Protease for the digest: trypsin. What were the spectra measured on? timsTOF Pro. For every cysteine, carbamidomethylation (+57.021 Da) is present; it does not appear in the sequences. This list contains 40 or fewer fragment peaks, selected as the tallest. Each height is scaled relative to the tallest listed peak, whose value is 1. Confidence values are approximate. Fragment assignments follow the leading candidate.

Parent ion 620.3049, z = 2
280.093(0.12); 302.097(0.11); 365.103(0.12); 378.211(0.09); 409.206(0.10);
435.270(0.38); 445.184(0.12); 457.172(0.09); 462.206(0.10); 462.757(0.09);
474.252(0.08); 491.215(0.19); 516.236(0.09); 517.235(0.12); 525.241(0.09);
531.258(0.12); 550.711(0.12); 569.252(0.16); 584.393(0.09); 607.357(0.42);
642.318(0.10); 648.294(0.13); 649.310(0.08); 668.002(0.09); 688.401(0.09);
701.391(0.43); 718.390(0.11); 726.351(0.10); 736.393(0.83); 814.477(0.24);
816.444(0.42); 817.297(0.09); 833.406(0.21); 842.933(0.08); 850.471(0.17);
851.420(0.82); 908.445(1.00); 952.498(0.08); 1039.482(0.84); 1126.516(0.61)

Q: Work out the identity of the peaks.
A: 435.27 (y3), 607.36 (y5), 736.39 (y6), 851.42 (y7), 908.45 (y8), 1039.48 (y9), 1126.52 (y10), 718.39 (y6-H2O), 833.41 (y7-H2O), 302.10 (int GDE)

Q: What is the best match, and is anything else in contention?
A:
1) LSMGDETAIFR (confidence 0.99)

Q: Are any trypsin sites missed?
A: Count: 0.